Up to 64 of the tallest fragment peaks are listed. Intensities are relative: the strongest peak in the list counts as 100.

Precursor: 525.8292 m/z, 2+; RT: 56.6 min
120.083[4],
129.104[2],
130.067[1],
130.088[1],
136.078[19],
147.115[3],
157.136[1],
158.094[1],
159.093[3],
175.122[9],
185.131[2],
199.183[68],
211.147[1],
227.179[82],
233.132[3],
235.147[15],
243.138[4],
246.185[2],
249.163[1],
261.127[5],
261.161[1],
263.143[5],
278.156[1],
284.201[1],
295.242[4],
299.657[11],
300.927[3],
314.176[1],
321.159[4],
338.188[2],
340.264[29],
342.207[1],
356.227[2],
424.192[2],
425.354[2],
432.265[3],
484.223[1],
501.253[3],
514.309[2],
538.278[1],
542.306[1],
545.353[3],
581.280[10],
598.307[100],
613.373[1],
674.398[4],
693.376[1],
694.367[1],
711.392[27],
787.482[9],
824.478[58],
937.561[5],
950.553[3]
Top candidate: LLLIPYYR [secure]
Modified residues: none; Molecular formula: C53H83N11O11; Monoisotopic mass: 1049.6274 Da; Error: +15.7 ppm; Share of listed intensity explained: 83%; Bonds covered: 7 of 7; Measured neutral mass: 1049.644 Da; Stretches of unproven order: none
Assignments:
136.078 imm(Y)
158.094 y1-NH3
175.122 y1
199.183 a2
211.147 internal IP
227.179 b2
233.132 internal PY-CO
261.127 internal PY
299.657 y4++
321.159 y2-NH3
338.188 y2
340.264 b3
424.192 internal PYY
484.223 y3-NH3
501.253 y3
581.280 y4-NH3
598.307 y4
694.367 y5-NH3
711.392 y5
824.478 y6
937.561 y7
Likely also present: VYLELWVK (2+), giving y1 147.115, y2 246.185, b2 263.143, y3 432.265, y4 545.353, y5 674.398, y6 787.482, y7 950.553

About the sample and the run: The sample: material: bacterial cells; medium: meat simulation medium; time: exponential growth phase. Proteins were subjected to digestion with trypsin. MS instrument: Q Exactive HF-X | fragmentation: HCD.